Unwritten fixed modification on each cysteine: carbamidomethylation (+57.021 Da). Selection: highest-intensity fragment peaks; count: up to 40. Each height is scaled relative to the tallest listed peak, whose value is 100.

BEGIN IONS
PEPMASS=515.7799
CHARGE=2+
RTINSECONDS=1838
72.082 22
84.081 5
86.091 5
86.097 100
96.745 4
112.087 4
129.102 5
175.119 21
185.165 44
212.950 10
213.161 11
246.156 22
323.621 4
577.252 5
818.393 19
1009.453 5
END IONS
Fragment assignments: {"y1 +R": 175.12, "y2 +A": 246.16, "y5 +SED": 577.25, "y8 +GAI": 818.39, "b2 +IV": 213.16, "a2": 185.17, "immonium V": 72.08, "immonium L/I": 86.10, "immonium R-NH3": 112.09}
Ranking:
1) IVGAISEDAR (fairly confident, 90%)
Formula: C43H75N13O16 | Error: -0.2 ppm | Bonds covered: 4 of 9 | Observed mass: 1029.545 Da | Residues whose order the peaks leave open: I1-V2, G3-I5, S6-D8

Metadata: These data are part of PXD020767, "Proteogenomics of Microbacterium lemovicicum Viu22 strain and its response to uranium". Sample from Microbacterium sp. LEw-1055. Proteins separated by SDS-PAGE, bands sliced and digested with trypsin; peptides analysed by nanoLC-MS/MS on a Q Exactive HF with a 180-min gradient. The peptides come from proteins digested with trypsin. Source instrument: Q Exactive HF.